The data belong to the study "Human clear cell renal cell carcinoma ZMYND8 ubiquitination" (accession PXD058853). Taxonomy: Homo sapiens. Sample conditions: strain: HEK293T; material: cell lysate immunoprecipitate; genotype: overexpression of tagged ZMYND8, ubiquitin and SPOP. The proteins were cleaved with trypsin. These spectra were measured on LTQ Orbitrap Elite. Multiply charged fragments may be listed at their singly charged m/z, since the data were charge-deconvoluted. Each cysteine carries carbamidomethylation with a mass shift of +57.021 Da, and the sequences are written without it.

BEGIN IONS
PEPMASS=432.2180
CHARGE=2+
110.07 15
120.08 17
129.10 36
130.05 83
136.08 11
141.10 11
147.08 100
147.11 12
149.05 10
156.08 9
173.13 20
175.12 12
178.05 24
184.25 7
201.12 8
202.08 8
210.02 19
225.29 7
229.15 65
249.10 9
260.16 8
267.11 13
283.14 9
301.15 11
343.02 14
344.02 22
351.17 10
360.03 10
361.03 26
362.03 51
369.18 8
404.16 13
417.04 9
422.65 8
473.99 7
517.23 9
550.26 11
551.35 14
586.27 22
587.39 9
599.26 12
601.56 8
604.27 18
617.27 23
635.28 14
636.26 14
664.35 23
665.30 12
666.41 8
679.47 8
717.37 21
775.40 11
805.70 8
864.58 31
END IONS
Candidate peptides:
* KCDISLQ [likely, 80%]
* other [long shot, 20%]
Peak identities: y1 147.08, y1-NH3 130.05, b5-H2O 586.27, b6 717.37, b5 604.27, b3 404.16, y2 260.16